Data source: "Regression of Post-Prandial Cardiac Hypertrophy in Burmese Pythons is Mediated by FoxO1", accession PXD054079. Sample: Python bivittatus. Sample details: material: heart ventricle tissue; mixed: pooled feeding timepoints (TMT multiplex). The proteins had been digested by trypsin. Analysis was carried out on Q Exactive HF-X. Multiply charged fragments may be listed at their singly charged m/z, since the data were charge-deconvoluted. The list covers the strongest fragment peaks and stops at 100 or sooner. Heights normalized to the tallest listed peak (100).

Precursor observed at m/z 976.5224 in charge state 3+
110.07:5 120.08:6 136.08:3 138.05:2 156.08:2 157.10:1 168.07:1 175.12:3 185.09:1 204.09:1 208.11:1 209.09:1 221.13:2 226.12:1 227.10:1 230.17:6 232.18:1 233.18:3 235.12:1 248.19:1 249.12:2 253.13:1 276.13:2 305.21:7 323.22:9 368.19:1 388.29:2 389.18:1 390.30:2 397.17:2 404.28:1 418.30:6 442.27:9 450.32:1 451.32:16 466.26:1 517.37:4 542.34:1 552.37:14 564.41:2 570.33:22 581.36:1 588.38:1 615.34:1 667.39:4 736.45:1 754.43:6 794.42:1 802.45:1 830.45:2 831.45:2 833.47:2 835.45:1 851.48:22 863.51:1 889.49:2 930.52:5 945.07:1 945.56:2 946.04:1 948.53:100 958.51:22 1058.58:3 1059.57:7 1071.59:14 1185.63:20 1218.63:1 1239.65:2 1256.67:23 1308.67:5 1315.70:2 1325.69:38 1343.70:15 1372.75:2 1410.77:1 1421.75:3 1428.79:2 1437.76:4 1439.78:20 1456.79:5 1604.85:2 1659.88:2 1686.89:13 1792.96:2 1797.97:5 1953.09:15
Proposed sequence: (tmtpro)-HQPYQLNASLFTFQPPSDTK(tmtpro) (99%)
Mods: a TMTpro tag on the N-terminus and a TMTpro tag on K20
Formula: C122[13C]14H205N29[15N]4O38
Calculated monoisotopic mass: 2926.5474 Da
Intensity explained: 75%
Backbone bonds with an ion: 14 of 19
Source protein: Synaptopodin-2 (SYNPO2, A0A9F2R280)
Position in protein: 973-992
Taxon: Python bivittatus
Neutral mass: 2926.545 Da
Stretches of unproven order: P3-Y4, F11-Q14, S17-D18
Ion assignments: 451.32: y1 | 552.37: y2 | 754.43: y4 | 851.48: y5 | 948.53: y6 | 442.27: b1 | 570.33: b2 | 830.45: b4 | 958.51: b5 | 1071.59: b6 | 1185.63: b7 | 1256.67: b8 | 1343.70: b9 | 1456.79: b10 | 833.47: y5-H2O | 930.52: y6-H2O | 466.26: y6-NH3^2+ | 1058.58: y7-H2O | 1059.57: y7-NH3 | 1239.65: b8-NH3 | 1325.69: b9-H2O | 1686.89: b12-H2O | 542.34: a2 | 802.45: a4 | 1315.70: a9 | 1428.79: a10 | 157.10: PS-CO internal | 185.09: PS internal | 221.13: FT-CO internal | 226.12: QP internal | 249.12: FT internal | 276.13: FQ internal | 389.18: QPY internal | 397.17: PPSD internal | 110.07: immonium H | 120.08: immonium F | 136.08: immonium Y | 305.21: tag ion | 831.45: b4 M+1